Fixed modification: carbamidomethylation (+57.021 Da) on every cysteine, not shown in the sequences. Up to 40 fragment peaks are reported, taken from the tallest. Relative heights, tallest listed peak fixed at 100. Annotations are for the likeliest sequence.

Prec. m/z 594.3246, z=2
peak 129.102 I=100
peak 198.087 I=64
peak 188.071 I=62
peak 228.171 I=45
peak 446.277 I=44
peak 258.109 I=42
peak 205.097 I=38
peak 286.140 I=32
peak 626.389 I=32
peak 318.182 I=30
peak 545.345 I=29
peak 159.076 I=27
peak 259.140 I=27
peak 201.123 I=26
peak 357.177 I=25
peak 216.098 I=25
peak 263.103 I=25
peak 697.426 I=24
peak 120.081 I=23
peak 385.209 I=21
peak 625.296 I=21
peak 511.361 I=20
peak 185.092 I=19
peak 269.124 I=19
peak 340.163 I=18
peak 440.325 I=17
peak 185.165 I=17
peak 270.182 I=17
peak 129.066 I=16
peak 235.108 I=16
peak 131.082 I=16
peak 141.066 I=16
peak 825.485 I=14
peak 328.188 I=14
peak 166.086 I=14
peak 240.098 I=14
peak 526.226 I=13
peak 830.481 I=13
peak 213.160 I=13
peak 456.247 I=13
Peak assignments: y(1)+ +W 205.097 | y(2)+ +I 318.182 | y(3)+ +K 446.277 | y(4)+ +V 545.345 | y(7)+ +DAV 830.481 | b(2)+ +GT 159.076 | b(3)+ +G 216.098 | b(2)-H2O+ 141.066 | b(3)-H2O+ 198.087 | b(4)-H2O+ 269.124 | b(5)-H2O+ 340.163 | b(7)-H2O+ 526.226 | b(8)-H2O+ 625.296 | a(2)+ 131.082 | int. AAD 258.109 | int. AVV 270.182 | int. DAV 286.140 | int. ADAV 357.177 | int. DAVV 385.209 | int. VVKI 440.325
Rank 1: GTGAADAVVKIW
Estimated confidence: 99%
Modified residues: none
Chemical formula: C54H86N14O16
Theoretical neutral mass: 1186.6346 Da
Error: +0.0 ppm
Share of listed intensity explained: 50%
Cleavages seen: 7 of 11
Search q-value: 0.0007
From protein: Pre-mRNA-processing factor 19 (prp-19, Q10051)
Order not fixed by the main ion series: G1-T2, D6-V8

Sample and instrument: Sample origin: Caenorhabditis elegans. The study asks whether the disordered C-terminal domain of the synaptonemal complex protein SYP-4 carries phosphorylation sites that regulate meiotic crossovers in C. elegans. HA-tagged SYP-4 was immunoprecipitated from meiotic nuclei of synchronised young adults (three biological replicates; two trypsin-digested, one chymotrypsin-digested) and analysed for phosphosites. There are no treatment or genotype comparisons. The sample: strain: syp-4::ha(ie29); gfp::cosa-1(meIs8); genotype: HA-tagged SYP-4, GFP-tagged COSA-1; material: meiotic nuclei from germline; time: young adult (48 hours after L1); medium: peptone-enriched nematode growth medium with E. coli OP50; treatment: bait: anti-HA antibody (SYP-4::HA); extract: anti-HA immunoprecipitation, in-gel digestion. The peptides result from digestion with chymotrypsin.